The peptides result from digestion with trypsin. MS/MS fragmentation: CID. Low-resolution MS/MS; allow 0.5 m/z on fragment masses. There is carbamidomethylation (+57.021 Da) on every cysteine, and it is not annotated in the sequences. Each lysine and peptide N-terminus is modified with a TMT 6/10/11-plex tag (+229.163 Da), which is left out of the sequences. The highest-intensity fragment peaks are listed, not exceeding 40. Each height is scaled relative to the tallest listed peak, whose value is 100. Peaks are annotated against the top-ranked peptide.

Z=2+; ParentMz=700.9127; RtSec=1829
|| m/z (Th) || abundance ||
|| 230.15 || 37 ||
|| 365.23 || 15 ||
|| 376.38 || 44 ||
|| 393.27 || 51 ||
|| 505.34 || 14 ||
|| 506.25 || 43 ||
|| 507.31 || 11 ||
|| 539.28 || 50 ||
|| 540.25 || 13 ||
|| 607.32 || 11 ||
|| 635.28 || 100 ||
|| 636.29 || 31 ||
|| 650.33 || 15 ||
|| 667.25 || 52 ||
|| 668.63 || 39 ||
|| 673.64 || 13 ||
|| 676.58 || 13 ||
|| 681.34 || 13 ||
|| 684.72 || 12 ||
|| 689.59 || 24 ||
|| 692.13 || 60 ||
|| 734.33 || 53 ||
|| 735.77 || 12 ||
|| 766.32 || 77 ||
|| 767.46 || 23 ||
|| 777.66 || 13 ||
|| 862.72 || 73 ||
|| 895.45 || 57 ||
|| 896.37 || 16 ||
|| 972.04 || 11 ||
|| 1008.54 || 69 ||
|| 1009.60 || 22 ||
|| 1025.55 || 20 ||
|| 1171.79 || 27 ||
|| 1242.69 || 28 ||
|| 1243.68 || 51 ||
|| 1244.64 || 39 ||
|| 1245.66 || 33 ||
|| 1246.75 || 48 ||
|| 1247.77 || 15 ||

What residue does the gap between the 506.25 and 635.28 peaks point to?
Between the peaks lies a gap of 129.03, matching glutamate (E), for which the residue mass is 129.04.

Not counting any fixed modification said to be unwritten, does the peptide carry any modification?
No, none.

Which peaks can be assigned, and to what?
376.38 (y1) | 539.28 (y2) | 667.25 (y3) | 766.32 (y4) | 895.45 (y5) | 1008.54 (y6) | 393.27 (b1) | 506.25 (b2) | 635.28 (b3) | 734.33 (b4) | 1025.55 (b6) | 650.33 (y3-NH3) | 365.23 (a1) | 607.32 (a3) | 692.13 (parent-H2O 2+) | 507.31 (b2 iso1) | 540.25 (y2 iso1) | 636.29 (b3 iso1) | 767.46 (y4 iso1) | 896.37 (y5 iso1) | 1009.60 (y6 iso1)

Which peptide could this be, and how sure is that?
YLEVQYK
Confidence: 99%
Other candidates: none

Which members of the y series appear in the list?
y1, y2, y3, y4, y5 and y6.

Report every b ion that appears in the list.
b1, b2, b3, b4 and b6.

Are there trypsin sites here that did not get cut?
Missed sites: 0.

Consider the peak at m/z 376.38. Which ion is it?
For m/z 376.38, the assignment is y1: the last residue (K), charge 1+.